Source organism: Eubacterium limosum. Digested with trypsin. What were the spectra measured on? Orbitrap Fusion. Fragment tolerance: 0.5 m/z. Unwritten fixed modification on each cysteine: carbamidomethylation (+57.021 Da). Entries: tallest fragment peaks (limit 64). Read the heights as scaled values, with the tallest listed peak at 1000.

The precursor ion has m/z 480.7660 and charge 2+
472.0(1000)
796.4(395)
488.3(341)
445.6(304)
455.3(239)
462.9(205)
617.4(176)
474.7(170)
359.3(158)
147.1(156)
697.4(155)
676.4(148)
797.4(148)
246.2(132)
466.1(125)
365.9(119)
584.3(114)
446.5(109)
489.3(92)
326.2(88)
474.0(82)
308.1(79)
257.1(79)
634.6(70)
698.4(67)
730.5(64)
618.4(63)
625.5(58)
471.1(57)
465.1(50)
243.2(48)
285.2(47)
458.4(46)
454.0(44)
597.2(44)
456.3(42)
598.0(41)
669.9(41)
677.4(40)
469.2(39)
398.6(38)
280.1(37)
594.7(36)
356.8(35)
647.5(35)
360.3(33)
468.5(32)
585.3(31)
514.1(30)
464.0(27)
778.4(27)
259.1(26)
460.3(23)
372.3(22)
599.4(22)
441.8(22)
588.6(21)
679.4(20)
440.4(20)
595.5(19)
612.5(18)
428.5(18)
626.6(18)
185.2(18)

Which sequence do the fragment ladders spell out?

Precursor m/z 480.7660, charge 2+, neutral mass 959.517 Da.

y series (read from the C-terminus; start 19.018, water plus a proton):
y1 147.1: +128.1 = K/Q
y2 246.2: +99.1 = V
y3 359.3: +113.1 = L/I
y4 488.3: +129.0 = E
y5 617.4: +129.1 = E
y6 730.5: +113.1 = L/I
Taking the last y ion from MH+ leaves 230.0 = tentatively D + D, or E + T, or M + V, order unknown

That gives [gap 230.0]LEELV(K/Q); these steps do not settle the rest. L = Leu or Ile.

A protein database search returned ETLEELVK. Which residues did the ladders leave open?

ET weighs 230.090, for the gap of 230.0.
Whole peptide: calculated 959.518 Da, measured 959.517.

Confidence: very strong
Peak identities:
ion	m/z
y1+	147.1
y2+	246.2
b3-H2O+	326.2
y3+	359.3
y3+ 13C	360.3
y6++	365.9
b4-H2O+	455.3
b4-H2O+ 13C	456.3
p-H2O++	472.0
y4+	488.3
y4+ 13C	489.3
b5-H2O+	584.3
b5-H2O+ 13C	585.3
y5-H2O+	599.4
y5+	617.4
y5+ 13C	618.4
b6-H2O+	697.4
b6-H2O+ 13C	698.4
y6+	730.5
b7-H2O+	796.4
b7-H2O+ 13C	797.4